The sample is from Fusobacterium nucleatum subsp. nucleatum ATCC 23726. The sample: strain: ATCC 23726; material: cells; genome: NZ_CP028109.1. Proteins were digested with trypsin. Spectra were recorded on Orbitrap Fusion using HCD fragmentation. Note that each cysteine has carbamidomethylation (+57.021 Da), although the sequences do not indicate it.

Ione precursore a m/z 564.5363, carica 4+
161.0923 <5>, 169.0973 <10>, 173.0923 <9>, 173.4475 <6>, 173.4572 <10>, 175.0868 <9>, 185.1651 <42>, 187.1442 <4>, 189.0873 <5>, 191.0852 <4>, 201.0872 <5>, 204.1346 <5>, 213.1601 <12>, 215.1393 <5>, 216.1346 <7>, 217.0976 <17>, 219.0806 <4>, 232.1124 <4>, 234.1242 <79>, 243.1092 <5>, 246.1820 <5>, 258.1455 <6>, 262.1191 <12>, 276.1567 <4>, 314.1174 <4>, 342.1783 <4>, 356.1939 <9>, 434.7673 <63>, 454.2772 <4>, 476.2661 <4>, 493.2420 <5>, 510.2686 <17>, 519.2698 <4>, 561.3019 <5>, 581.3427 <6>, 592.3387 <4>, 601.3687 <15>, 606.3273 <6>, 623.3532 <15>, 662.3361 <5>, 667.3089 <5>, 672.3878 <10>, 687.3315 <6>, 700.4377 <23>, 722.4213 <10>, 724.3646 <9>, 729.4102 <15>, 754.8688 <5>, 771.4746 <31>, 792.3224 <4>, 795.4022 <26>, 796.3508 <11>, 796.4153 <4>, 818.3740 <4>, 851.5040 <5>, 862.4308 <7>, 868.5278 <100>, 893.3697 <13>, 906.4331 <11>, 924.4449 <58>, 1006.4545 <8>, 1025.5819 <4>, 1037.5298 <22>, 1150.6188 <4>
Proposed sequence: VLTSMSKDENLIEAYREEK - high, 99%
Modifications: none | Mass error: +0.4 ppm | Share of listed intensity explained: 27% | Bond coverage: 10 of 18 | Taxon: Fusobacterium nucleatum | Measured neutral mass: 2254.116 Da
Assignments:
a2 185.1651
b2 213.1601
y2-H2O 258.1455
y2 276.1567
y8-H2O²⁺ 510.2686
y8²⁺ 519.2698
y4 561.3019
y5 724.3646
y12²⁺ 754.8688
y6 795.4022
b8 862.4308
y7-H2O 906.4331
y7 924.4449
y8 1037.5298
y9 1150.6188
Looks chimeric with: NFPAVNQIVK, charge 2, m/z 565.32; its peaks: y2 246.1820, b2 262.1191, y5 601.3687, y6 700.4377, y7 771.4746, y8 868.5278